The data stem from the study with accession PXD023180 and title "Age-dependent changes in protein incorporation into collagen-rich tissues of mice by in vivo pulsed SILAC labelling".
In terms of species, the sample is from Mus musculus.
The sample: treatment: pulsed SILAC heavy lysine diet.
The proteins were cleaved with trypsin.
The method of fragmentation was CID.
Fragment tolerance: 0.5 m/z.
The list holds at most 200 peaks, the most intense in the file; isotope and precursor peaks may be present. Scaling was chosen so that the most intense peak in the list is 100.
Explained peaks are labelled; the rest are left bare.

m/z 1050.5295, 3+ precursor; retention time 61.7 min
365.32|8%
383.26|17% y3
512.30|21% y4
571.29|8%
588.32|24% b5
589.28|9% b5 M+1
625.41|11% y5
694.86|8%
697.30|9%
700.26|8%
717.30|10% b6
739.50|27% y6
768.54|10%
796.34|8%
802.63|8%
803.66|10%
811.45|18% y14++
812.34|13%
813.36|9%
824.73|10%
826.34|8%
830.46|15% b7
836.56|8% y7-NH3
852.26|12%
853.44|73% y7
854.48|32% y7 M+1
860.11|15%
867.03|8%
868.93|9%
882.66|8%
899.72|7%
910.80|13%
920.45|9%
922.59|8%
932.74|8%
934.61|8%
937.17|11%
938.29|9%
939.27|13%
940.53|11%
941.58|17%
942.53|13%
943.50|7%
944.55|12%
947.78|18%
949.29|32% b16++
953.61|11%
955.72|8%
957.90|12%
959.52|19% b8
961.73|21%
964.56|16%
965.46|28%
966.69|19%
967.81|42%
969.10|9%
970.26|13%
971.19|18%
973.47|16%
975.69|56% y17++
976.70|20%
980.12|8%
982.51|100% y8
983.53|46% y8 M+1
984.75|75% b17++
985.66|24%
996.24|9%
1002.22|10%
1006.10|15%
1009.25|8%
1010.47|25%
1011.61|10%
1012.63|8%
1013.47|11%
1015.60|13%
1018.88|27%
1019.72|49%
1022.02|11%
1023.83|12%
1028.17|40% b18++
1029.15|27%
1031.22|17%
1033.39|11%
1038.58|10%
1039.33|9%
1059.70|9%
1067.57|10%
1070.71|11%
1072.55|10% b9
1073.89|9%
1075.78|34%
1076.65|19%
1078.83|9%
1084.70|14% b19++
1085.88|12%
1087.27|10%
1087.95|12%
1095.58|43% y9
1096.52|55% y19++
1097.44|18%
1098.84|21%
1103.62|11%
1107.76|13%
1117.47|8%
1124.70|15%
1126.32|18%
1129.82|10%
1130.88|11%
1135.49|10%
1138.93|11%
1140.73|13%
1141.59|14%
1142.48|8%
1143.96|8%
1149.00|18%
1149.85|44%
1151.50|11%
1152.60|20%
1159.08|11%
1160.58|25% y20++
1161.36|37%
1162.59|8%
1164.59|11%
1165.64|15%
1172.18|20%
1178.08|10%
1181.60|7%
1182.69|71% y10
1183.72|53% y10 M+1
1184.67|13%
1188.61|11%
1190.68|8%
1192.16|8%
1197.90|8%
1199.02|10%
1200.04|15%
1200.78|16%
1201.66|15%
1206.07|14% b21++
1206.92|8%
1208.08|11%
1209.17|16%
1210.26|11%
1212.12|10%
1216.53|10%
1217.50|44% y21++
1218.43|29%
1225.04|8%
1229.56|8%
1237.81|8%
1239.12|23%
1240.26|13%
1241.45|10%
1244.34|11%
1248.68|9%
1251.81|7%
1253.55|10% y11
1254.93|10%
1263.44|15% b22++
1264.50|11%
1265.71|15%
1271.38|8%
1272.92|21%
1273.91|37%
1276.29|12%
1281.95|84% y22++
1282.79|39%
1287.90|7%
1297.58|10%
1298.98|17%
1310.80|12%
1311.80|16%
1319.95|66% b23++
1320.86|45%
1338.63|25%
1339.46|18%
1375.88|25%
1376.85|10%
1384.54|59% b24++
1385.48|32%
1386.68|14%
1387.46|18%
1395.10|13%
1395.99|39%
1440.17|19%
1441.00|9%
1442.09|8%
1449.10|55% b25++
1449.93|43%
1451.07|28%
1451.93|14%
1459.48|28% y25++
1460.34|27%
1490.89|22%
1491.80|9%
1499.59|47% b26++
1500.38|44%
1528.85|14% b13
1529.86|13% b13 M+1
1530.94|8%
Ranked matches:
1. TMQNLEIELQSQLSM(+15.99)K(+6.02)ASLENNLEETK(+6.02), 99%
Modified residues: oxidation on M15, a heavy SILAC label on K16 and a heavy SILAC label on K27
Theoretical neutral mass: 3148.5671 Da
Precursor mass error: -0.1 ppm
Bonds covered: 19 of 26
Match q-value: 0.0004
Protein: Keratin, type I cytoskeletal 14 (Krt14, Q61781)
Position in protein: 343-369
Species: Mus musculus
Measured neutral mass: 3148.567 Da